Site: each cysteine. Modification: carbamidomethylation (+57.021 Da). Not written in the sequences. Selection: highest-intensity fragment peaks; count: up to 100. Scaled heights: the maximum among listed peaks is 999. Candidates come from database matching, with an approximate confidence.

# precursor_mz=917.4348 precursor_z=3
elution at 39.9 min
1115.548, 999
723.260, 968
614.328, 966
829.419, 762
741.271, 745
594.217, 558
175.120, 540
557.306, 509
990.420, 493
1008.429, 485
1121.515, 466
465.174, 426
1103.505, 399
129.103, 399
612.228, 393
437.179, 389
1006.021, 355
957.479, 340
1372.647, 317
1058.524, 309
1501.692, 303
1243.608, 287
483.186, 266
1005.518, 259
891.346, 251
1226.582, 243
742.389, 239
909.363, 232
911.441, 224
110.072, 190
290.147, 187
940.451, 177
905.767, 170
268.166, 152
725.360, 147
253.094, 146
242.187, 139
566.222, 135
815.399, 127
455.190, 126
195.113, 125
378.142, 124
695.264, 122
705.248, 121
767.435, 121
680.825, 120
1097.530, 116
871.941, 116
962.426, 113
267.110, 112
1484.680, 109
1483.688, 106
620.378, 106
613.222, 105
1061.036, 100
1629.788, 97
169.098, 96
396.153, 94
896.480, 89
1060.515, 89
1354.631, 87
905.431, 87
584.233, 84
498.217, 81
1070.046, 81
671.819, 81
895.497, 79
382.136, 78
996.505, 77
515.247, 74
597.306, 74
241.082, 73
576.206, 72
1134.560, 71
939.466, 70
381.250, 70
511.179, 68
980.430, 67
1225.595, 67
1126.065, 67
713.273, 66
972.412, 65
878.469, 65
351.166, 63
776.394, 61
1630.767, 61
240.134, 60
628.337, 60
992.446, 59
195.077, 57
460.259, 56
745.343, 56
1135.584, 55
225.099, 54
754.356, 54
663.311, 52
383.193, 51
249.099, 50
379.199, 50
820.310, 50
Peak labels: {"110.072": "Imm-H", "169.098": "internal PA", "175.120": "y1", "225.099": "internal DH-CO", "242.187": "internal LK", "249.099": "internal HE-H2O", "253.094": "internal DH", "267.110": "internal HE", "268.166": "internal PAV", "290.147": "y2", "378.142": "internal HEE-H2O", "381.250": "internal PAVL", "382.136": "internal DHE", "383.193": "internal PGLD", "396.153": "internal HEE", "455.190": "a4", "465.174": "b4-H2O", "483.186": "b4", "511.179": "internal DHEE", "515.247": "internal KEEQ", "557.306": "y5", "584.233": "a5", "594.217": "b5-H2O", "597.306": "y6-NH3", "612.228": "b5", "614.328": "y6", "680.825": "b12-H2O++", "713.273": "a6", "723.260": "b6-H2O", "725.360": "y7-NH3", "741.271": "b6", "742.389": "y7", "745.343": "b13-H2O++", "754.356": "b13++", "815.399": "y15++", "820.310": "b7-H2O", "829.419": "y8", "871.941": "y16++", "891.346": "b8-H2O", "909.363": "b8", "911.441": "prec-H2O+++", "939.466": "y9-H2O", "940.451": "y9-NH3", "957.479": "y9", "980.430": "a9", "990.420": "b9-H2O", "996.505": "y19-H2O++", "1005.518": "y19++", "1006.021": "y19++ M+1", "1008.429": "b9", "1058.524": "y10", "1061.036": "y20-H2O++", "1070.046": "y20++", "1097.530": "y11-H2O", "1103.505": "b10-H2O", "1115.548": "y11", "1121.515": "b10", "1134.560": "y21++", "1225.595": "y12-H2O", "1226.582": "y12-NH3", "1243.608": "y12", "1354.631": "y13-H2O", "1372.647": "y13", "1483.688": "y14-H2O", "1484.680": "y14-H2O M+1", "1501.692": "y14", "1629.788": "y15"}
Putative IDs:
  ETDHEEPAVLKEEQGTQSQGPGLDR (confident)
Chemical formula: C113H180N34O46; Calculated monoisotopic mass: 2749.2791 Da; Share of listed intensity explained: 83%; Backbone bonds with an ion: 18 of 24; Protein: Potassium voltage-gated channel subfamily A member 5 (KCNA5, P22460); Protein positions: 526-550; Species: Homo sapiens; Neutral mass: 2749.283 Da; Residues whose order the peaks leave open: E1-H4, P7-A8, P21-L23

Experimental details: Species sampled: Homo sapiens. The peptides result from digestion with trypsin. MS2 fragmentation method: HCD.